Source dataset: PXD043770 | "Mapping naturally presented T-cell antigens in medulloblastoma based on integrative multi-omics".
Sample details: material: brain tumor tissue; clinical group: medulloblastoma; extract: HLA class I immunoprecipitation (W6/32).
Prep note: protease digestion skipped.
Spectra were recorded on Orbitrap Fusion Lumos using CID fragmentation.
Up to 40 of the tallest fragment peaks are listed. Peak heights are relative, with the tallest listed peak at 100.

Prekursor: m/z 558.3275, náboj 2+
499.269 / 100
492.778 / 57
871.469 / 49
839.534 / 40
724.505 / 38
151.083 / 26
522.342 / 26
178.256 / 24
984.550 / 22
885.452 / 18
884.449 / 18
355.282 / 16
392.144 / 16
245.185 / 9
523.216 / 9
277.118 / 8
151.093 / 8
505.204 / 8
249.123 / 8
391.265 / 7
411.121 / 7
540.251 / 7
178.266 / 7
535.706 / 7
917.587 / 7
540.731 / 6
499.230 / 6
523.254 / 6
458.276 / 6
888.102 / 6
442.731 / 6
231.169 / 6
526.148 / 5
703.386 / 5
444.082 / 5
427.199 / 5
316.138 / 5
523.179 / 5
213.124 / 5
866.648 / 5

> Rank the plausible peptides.
1) FEDPRLILI: secure, 99%

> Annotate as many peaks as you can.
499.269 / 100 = ?
492.778 / 57 = b8++
871.469 / 49 = b7
839.534 / 40 = y7
724.505 / 38 = y6
151.083 / 26 = ?
522.342 / 26 = ?
178.256 / 24 = ?
984.550 / 22 = b8
885.452 / 18 = ?
884.449 / 18 = ?
355.282 / 16 = ?
392.144 / 16 = b3
245.185 / 9 = y2
523.216 / 9 = ?
277.118 / 8 = b2
151.093 / 8 = ?
505.204 / 8 = ?
249.123 / 8 = a2
391.265 / 7 = ?
411.121 / 7 = ?
540.251 / 7 = ?
178.266 / 7 = ?
535.706 / 7 = ?
917.587 / 7 = ?
540.731 / 6 = ?
499.230 / 6 = ?
523.254 / 6 = ?
458.276 / 6 = ?
888.102 / 6 = ?
442.731 / 6 = ?
231.169 / 6 = ?
526.148 / 5 = ?
703.386 / 5 = ?
444.082 / 5 = ?
427.199 / 5 = ?
316.138 / 5 = ?
523.179 / 5 = ?
213.124 / 5 = ?
866.648 / 5 = ?